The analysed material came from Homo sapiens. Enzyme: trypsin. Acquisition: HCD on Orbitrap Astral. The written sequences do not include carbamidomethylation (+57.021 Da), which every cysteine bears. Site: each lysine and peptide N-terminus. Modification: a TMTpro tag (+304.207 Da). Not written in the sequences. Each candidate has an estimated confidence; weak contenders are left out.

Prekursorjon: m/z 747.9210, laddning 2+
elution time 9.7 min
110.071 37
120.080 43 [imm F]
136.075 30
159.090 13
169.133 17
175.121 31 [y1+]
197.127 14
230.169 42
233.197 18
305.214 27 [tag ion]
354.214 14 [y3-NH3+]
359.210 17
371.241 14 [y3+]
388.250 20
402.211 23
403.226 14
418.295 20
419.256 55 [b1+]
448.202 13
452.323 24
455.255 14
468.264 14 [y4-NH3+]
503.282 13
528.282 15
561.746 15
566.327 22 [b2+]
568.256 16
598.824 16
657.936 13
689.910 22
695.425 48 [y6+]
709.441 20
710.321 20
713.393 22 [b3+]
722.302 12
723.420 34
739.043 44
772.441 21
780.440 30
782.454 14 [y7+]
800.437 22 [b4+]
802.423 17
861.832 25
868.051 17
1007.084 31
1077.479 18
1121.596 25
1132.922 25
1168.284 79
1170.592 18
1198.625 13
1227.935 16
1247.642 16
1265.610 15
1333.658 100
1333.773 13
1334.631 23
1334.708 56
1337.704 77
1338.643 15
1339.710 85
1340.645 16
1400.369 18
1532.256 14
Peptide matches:
#1 NFFSPLNPVR (prob. 0.99)
Molecular formula: C64[13C]7H108N16[15N]2O17
Calculated monoisotopic mass: 1493.8315 Da
Precursor error: -2.7 ppm
Matched intensity: 20%
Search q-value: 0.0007
Termini: one end was not made by the enzyme